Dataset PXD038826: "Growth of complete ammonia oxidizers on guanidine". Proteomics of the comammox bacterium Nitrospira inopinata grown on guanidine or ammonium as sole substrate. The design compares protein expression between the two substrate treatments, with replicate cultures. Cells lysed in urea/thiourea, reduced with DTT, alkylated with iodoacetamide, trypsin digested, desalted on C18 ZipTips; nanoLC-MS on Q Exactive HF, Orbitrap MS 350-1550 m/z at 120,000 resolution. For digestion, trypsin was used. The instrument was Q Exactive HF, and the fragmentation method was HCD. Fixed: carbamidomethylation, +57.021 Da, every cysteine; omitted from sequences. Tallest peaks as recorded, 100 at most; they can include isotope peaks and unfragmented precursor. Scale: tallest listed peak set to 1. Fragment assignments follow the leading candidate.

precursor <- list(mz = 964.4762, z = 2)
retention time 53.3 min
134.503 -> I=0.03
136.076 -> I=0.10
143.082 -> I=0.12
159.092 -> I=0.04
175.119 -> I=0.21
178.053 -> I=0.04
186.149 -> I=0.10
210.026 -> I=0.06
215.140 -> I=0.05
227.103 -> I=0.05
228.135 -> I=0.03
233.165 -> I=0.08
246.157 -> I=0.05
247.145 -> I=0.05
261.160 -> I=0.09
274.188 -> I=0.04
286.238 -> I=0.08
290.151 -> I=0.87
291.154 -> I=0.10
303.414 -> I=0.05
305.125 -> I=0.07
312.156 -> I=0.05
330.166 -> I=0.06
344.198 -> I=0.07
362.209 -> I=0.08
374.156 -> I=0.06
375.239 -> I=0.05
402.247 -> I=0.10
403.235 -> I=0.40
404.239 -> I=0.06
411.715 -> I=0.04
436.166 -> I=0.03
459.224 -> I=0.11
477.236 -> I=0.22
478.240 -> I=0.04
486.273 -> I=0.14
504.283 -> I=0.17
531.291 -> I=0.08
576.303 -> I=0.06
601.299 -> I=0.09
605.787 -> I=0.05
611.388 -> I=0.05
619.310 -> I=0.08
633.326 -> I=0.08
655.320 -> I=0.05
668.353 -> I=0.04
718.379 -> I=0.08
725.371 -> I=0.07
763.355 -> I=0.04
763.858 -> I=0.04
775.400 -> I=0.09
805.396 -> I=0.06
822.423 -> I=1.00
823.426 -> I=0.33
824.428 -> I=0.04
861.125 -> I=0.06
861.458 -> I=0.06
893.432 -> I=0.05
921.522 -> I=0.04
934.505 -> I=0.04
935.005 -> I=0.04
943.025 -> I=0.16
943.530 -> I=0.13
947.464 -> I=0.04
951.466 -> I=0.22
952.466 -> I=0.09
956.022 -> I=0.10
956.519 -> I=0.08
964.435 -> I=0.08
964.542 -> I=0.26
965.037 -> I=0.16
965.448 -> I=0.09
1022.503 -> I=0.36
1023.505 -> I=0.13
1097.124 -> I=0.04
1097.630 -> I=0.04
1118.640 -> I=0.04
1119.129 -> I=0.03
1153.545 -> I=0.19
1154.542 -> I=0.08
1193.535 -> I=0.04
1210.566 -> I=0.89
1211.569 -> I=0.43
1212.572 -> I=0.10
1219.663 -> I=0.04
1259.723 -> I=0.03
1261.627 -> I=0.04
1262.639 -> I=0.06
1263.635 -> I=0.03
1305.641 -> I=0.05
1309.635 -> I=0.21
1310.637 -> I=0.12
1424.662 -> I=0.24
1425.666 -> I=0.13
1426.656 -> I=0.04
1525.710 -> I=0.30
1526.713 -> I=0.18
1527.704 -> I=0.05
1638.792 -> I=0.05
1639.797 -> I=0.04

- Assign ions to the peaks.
  143.082 [b1] | 175.119 [y1] | 215.140 [LT internal] | 227.103 [EP internal] | 228.135 [QV internal] | 233.165 [FL-CO internal] | 261.160 [FL internal] | 274.188 [y2] | 290.151 [b2] | 291.154 [b2+i] | 312.156 [LTD-H2O internal] | 330.166 [LTD internal] | 344.198 [FLT-H2O internal] | 362.209 [FLT internal] | 375.239 [a3] | 402.247 [y3] | 403.235 [b3] | 404.239 [b3+i] | 477.236 [FLTD internal] | 478.240 [FLTD internal+i] | 486.273 [b4-H2O] | 504.283 [b4] | 531.291 [y4] | 601.299 [b5-H2O] | 605.787 [y11(2+)] | 619.310 [b5] | 655.320 [y12(2+)] | 668.353 [y5] | 718.379 [b6] | 725.371 [y6] | 763.355 [y14(2+)] | 763.858 [y14(2+)+i] | 775.400 [b7] | 805.396 [y7-NH3] | 822.423 [y7] | 823.426 [y7+i] | 824.428 [y7+2i] | 893.432 [y16(2+)] | 951.466 [y8] | 952.466 [y8+i] | 1022.503 [y9] | 1023.505 [y9+i] | 1153.545 [y10] | 1154.542 [y10+i] | 1193.535 [y11-NH3] | 1210.566 [y11] | 1211.569 [y11+i] | 1212.572 [y11+2i] | 1309.635 [y12] | 1310.637 [y12+i] | 1424.662 [y13] | 1425.666 [y13+i] | 1525.710 [y14] | 1526.713 [y14+i] | 1527.704 [y14+2i] | 1638.792 [y15] | 1639.797 [y15+i]

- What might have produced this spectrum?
  [+43.0058]-VFLTDVGMAEPGHEQVR
P(correct): 0.90

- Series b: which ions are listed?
  b1, b2, b3, b4, b5, b6 and b7.

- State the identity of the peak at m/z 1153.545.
  The peak at m/z 1153.545 is the ion y10, which here means the last 10 residues (MAEPGHEQVR), charge 1+.